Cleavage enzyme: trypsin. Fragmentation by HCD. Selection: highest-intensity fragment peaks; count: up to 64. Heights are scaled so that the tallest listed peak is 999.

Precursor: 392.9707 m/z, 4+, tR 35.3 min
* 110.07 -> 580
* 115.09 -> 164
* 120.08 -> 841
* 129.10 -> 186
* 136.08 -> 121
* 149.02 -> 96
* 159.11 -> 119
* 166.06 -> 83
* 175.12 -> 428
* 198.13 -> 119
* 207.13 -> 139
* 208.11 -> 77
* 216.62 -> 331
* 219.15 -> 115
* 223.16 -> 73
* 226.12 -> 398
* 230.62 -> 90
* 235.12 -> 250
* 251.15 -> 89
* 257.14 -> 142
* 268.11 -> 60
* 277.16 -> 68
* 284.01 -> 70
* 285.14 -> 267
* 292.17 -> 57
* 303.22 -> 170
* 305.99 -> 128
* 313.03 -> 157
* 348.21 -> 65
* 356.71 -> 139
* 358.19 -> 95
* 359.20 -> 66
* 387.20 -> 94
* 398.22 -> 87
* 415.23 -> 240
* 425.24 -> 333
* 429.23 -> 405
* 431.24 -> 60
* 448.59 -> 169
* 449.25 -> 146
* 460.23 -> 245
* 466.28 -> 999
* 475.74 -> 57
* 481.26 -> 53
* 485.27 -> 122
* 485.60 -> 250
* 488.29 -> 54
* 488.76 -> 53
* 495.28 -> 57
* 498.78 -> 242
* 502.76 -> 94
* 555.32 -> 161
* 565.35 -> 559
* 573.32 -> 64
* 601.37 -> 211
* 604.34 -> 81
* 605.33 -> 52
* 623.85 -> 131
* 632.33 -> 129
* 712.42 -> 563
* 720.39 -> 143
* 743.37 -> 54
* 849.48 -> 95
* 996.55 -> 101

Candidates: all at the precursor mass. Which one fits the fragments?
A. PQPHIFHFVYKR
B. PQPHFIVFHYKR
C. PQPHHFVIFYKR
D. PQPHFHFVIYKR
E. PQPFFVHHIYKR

Pick A, PQPHIFHFVYKR. The number of matched b and y ions is 20 for A, 12 for B, 9 for C, 9 for D and 6 for E.

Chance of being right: 99%
Matched peaks:
m/z 466.28: y3
m/z 120.08: Imm-F
m/z 110.07: Imm-H
m/z 712.42: y5
m/z 565.35: y4
m/z 175.12: y1
m/z 429.23: b7++
m/z 226.12: b2
m/z 425.24: y6++
m/z 285.14: internal FH
m/z 235.12: internal PH
m/z 460.23: b4
m/z 498.78: y7++
m/z 303.22: y2
m/z 448.59: y10+++
m/z 555.32: y8++
m/z 449.25: y3-NH3
m/z 720.39: b6
m/z 257.14: internal FH-CO
m/z 356.71: y5++
m/z 207.13: internal PH-CO
m/z 623.85: y9++
m/z 632.33: internal PHIFH
m/z 136.08: Imm-Y
m/z 198.13: a2
m/z 996.55: y7
m/z 849.48: y6
m/z 502.76: b8++
m/z 230.62: b4++
m/z 251.15: internal HI
m/z 398.22: internal HIF
m/z 208.11: b2-H2O
m/z 223.16: internal HI-CO
m/z 348.21: internal PHI
m/z 573.32: b5
m/z 292.17: internal YK
m/z 495.28: internal PHIF